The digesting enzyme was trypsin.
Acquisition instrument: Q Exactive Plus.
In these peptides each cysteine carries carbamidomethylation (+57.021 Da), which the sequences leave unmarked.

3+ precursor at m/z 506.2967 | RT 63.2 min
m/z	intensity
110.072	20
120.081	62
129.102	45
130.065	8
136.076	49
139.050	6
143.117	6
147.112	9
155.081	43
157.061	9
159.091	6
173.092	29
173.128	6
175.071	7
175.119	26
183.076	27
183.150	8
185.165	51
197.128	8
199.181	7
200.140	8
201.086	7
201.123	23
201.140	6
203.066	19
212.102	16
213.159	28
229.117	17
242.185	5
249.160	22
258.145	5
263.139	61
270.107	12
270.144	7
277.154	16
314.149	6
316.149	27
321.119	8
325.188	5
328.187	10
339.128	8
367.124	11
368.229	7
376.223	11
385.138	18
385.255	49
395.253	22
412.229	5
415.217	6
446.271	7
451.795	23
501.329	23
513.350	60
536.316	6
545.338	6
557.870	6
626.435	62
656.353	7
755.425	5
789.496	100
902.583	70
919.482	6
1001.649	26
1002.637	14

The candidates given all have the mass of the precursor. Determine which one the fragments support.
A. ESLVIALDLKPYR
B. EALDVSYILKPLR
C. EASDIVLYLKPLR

C
Matched b and y ion counts: 1 for A, 7 for B and 12 for C.

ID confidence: confident, 99%
Fragment assignments: 136.076 is Y immonium, 173.092 is a2, 175.071 is internal SD-28, 175.119 is y1, 183.076 is b2-18, 185.165 is internal IV-28, 201.086 is b2, 201.123 is internal DI-28, 203.066 is internal SD, 213.159 is internal IV, 229.117 is internal DI, 242.185 is internal LK, 249.160 is internal LY-28, 270.107 is b3-18, 277.154 is internal LY, 316.149 is internal SDI, 328.187 is internal DIV, 368.229 is y3-17, 376.223 is internal VLY, 385.138 is b4-18, 385.255 is y3, 395.253 is y6^2, 415.217 is internal SDIV, 451.795 is y7^2, 501.329 is y8^2, 513.350 is y4, 557.870 is y9^2, 626.435 is y5, 789.496 is y6, 902.583 is y7, 1001.649 is y8